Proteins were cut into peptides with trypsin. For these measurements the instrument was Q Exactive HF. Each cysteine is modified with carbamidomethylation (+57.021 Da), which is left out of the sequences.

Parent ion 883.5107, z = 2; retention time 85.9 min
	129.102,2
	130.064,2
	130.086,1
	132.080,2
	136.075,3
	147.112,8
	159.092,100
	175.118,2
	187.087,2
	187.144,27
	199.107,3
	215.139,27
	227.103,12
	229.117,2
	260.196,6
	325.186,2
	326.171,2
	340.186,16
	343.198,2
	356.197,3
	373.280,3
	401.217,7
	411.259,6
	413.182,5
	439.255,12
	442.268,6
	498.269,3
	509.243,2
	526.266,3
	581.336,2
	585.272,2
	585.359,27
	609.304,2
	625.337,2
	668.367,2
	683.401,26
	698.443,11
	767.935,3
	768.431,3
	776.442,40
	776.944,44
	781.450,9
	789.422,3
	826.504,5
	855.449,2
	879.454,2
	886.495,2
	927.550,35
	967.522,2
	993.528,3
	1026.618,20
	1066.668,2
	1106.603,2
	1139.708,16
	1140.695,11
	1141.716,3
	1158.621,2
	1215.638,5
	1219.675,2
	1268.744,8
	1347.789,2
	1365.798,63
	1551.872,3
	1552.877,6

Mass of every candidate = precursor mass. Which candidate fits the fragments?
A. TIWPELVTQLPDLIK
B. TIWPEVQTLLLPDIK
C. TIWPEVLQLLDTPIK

A, namely TIWPELVTQLPDLIK.

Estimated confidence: 0.99
Interpreted peaks: 129.102: y1-H2O, 130.086: y1-NH3, 147.112: y1, 159.092: Imm-W, 187.144: a2, 199.107: int PE-CO, 215.139: b2, 227.103: int PE, 229.117: int DL, 260.196: y2, 325.186: int TQL-H2O, 326.171: int LPD, 340.186: int PEL, 343.198: int TQL, 373.280: y3, 401.217: b3, 413.182: int WPE, 439.255: int PELV, 442.268: int LVTQ, 498.269: b4, 526.266: int IWPE, 585.359: y5, 609.304: b5-H2O, 683.401: y12++, 698.443: y6, 767.935: y13-NH3++, 768.431: y13-NH3++ iso1, 776.442: y13++, 776.944: y13++ iso1, 826.504: y7, 927.550: y8, 1026.618: y9, 1139.708: y10, 1268.744: y11, 1347.789: y12-H2O, 1365.798: y12, 1551.872: y13